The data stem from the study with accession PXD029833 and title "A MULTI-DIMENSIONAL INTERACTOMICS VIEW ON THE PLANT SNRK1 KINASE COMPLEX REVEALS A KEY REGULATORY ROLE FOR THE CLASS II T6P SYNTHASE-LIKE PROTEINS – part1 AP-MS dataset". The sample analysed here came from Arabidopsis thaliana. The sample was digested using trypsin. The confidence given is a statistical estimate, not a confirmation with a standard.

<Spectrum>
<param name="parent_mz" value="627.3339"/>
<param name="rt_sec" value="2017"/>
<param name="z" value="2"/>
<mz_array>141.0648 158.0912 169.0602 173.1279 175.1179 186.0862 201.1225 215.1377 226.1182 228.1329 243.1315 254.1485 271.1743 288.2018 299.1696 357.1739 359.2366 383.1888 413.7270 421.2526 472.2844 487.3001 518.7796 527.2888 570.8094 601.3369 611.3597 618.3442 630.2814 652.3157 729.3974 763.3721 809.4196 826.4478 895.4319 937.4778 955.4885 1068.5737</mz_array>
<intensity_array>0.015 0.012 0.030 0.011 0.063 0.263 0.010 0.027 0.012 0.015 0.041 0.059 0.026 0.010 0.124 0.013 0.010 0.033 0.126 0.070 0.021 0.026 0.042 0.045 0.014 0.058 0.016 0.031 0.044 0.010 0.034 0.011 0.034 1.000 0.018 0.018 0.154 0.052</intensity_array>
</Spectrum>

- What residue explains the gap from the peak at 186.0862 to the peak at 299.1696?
  The observed gap, 113.0834, agrees with the residue mass of leucine or isoleucine (L/I), 113.0841.

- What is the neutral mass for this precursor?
  Neutral mass: 1252.653 Da; formula: (m/z − 1.00728) × 2.

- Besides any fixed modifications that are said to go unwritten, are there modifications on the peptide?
  No, none.

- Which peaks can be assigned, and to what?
  175.1179: y1 +R
288.2018: y2 +L
359.2366: y3 +A
487.3001: y4 +Q
601.3369: y5 +N
729.3974: y6 +Q
826.4478: y7 +P
413.7270: y7^2+
955.4885: y8 +E
1068.5737: y9 +L
186.0862: b2 +AN
299.1696: b3 +L
809.4196: y7-17
937.4778: y8-18
169.0602: b2-17
158.0912: a2
271.1743: a3
215.1377: int. LE-28
226.1182: int. PQ
228.1329: int. NL
243.1315: int. LE
357.1739: int. NLE

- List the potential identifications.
  ANLEPQNQALR
Estimated probability: 0.99

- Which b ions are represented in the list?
  b2 and b3.

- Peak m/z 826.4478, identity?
  m/z 826.4478 is labelled y7, which refers to the last 7 residues (PQNQALR), charge 1+.

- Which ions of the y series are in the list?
  y1, y2, y3, y4, y5, y6, y7, y8 and y9.

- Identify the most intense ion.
  You are looking at y7 at m/z 826.4478, which corresponds to the last 7 residues (PQNQALR), charge 1+.